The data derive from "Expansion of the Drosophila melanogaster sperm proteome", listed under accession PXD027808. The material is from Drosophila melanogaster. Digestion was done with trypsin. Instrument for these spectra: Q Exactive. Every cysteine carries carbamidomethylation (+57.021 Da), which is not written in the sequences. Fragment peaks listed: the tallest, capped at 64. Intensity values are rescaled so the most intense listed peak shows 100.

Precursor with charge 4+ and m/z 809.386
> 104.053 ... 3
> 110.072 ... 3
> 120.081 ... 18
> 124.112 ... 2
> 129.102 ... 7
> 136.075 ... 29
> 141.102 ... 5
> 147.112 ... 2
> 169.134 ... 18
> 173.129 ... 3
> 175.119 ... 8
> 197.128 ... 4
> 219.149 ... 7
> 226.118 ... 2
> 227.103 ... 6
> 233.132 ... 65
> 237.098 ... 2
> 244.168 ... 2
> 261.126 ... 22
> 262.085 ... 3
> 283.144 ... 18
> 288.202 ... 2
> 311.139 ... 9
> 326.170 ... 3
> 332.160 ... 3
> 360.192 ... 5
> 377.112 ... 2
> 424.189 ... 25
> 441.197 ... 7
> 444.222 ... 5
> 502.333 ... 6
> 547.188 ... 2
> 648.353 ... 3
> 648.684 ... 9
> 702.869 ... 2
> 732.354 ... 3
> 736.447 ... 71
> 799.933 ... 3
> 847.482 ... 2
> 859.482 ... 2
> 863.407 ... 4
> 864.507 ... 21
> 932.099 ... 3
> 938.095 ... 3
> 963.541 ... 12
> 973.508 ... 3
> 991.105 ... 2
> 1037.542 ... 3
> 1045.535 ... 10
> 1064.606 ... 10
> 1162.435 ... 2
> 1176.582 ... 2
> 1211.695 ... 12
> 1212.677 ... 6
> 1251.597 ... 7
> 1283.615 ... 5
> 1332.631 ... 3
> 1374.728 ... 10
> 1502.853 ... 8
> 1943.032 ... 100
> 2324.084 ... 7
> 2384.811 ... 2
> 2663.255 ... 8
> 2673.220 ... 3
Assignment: M(+15.99)IYFVDDM(+15.99)NMPEVDKYFTVQPHTLIR 65%; or M(+15.99)IYFVDDMNM(+15.99)PEVDKYFTVQPHTLIR 30%
Protein: Male fertility factor kl5 (kl-5, Q5LJN5); Protein's organism: Drosophila melanogaster
Fragment matches (first sequence): 175.119: y1 +R, 288.202: y2 +I, 502.333: y4 +TL, 736.447: y6 +PH, 864.507: y7 +Q, 1064.606: y9 +TV, 1211.695: y10 +F, 1374.728: y11 +Y, 1502.853: y12 +K, 1943.032: y16, 648.353: y16^3, 1037.542: y17^2 +M, 1332.631: y22^2, 261.126: b2 +M(+15.99)I, 424.189: b3 +Y, 847.482: y7-NH3, 197.128: b2-CH4SO, 360.192: b3-CH4SO, 233.132: a2, 226.118: internal QP, 227.103: internal PE, 262.085: internal M(+15.99)N, 283.144: internal YF-CO, 311.139: internal YF, 326.170: internal PEV, 377.112: internal DM(+15.99)N, 441.197: internal PEVD, 732.354: internal PEVDKY, 104.053: Imm-M, 110.072: Imm-H, 120.081: Imm-F, 136.075: Imm-Y